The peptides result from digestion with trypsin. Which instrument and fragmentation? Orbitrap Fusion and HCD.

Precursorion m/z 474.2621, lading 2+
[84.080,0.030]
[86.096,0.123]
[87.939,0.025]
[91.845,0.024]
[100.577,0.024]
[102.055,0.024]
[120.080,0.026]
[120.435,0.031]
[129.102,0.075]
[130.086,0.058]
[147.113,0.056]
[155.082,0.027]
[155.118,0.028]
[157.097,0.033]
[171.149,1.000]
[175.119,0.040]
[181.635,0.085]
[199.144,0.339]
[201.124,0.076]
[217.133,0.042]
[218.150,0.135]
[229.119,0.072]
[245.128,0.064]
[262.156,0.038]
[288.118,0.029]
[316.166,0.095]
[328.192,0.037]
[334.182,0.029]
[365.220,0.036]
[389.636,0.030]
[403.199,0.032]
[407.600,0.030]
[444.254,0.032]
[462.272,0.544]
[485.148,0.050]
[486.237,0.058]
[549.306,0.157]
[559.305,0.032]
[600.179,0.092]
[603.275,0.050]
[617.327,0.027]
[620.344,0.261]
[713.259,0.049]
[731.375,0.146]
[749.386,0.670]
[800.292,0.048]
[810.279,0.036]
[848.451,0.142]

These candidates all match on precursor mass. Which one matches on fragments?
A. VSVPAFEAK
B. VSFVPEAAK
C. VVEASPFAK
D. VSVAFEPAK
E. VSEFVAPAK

C: VVEASPFAK. Matches (b and y ions) = 3 for A, 4 for B, 10 for C, 4 for D and 3 for E.

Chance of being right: 99%
Fragment ions:
| m/z | ion |
|---|---|
| 171.149 | a2 |
| 749.386 | y7 |
| 462.272 | y4 |
| 199.144 | b2 |
| 620.344 | y6 |
| 549.306 | y5 |
| 731.375 | y7-H2O |
| 848.451 | y8 |
| 218.150 | y2 |
| 316.166 | int. PFA |
| 201.124 | y2-NH3 |
| 129.102 | y1-H2O |
| 229.119 | int. VE |
| 245.128 | int. PF |
| 130.086 | y1-NH3 |
| 147.113 | y1 |
| 217.133 | int. PF-CO |
| 328.192 | b3 |
| 365.220 | y3 |
| 403.199 | int. ASPF |
| 84.080 | K-NH3 immonium |
| 288.118 | int. EAS |
| 120.080 | F immonium |
| 102.055 | E immonium |